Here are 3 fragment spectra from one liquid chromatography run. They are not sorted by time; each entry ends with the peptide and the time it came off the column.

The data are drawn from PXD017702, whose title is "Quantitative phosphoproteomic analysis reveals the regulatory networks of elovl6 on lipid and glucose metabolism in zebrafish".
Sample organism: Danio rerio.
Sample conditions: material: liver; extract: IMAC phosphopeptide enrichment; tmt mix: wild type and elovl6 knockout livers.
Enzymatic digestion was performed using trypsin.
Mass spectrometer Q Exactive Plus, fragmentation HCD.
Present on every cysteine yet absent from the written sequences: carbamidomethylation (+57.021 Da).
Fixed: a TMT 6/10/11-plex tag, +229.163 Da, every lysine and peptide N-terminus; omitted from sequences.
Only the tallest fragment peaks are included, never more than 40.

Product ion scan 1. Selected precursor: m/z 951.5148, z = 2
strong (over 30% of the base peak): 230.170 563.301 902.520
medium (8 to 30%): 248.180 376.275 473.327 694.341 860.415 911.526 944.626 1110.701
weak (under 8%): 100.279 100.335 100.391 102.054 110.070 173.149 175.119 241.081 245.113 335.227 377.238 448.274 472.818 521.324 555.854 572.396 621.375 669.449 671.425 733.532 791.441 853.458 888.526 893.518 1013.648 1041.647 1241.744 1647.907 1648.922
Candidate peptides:
1. FADMPS(ph)PNKK - 99%
Peak assignments: 230.170 -> tag ion | 376.275 -> y1+ | 377.238 -> b1+ | 448.274 -> b2+ | 555.854 -> y6-H3PO4++ | 563.301 -> b3+ | 621.375 -> y7-H3PO4++ | 694.341 -> b4+ | 733.532 -> y2+ | 860.415 -> b6-H3PO4+ | 902.520 -> parent-H3PO4++ | 944.626 -> y4+ | 1013.648 -> y5-H3PO4+ | 1110.701 -> y6-H3PO4+ | 1241.744 -> y7-H3PO4+
RT (min): 33.5

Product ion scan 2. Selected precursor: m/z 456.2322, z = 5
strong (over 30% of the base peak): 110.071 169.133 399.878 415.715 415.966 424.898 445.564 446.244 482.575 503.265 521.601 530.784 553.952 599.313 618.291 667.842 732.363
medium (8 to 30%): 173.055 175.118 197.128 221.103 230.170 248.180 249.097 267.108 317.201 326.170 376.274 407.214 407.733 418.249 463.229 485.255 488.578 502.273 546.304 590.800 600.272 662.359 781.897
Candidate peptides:
1. SEGDPVEHHGQGRPIYNR - 99%
Peak assignments: 110.071 -> Imm-H | 169.133 -> int(PV-CO) | 173.055 -> int(GD) | 175.118 -> y1+ | 197.128 -> int(PV) | 230.170 -> tag ion | 249.097 -> int(EH-H2O) | 267.108 -> int(EH) | 317.201 -> b1+ | 326.170 -> int(PVE) | 399.878 -> y10+++ | 418.249 -> a2+ | 445.564 -> y11+++ | 446.244 -> b2+ | 463.229 -> int(PVEH) | 485.255 -> b3-H2O+ | 488.578 -> y12+++ | 502.273 -> y8++ | 503.265 -> b3+ | 521.601 -> y13+++ | 530.784 -> y9++ | 553.952 -> y14+++ | 590.800 -> y10-NH3++ | 599.313 -> y10++ | 618.291 -> b4+ | 662.359 -> y5+ | 667.842 -> y11++ | 732.363 -> y12++ | 781.897 -> y13++
RT (min): 14.5

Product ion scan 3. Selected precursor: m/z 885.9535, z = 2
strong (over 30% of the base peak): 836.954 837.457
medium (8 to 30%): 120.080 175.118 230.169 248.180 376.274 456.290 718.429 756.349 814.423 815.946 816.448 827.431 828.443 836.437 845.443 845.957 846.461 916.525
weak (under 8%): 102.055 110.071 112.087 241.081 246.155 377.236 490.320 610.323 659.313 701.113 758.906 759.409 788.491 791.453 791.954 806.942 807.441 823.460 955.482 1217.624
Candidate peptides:
1. FLLDCRNS(ph)PIAR - 99%
Peak assignments: 112.087 -> Imm-R-NH3 | 120.080 -> Imm-F | 175.118 -> y1+ | 230.169 -> tag ion | 246.155 -> y2+ | 377.236 -> b1+ | 456.290 -> y4+ | 490.320 -> b2+ | 718.429 -> b4+ | 836.954 -> parent-H3PO4++ | 837.457 -> parent-H3PO4++ isotope | 955.482 -> y8-H3PO4+ | 1217.624 -> b8-H3PO4+
RT (min): 36.8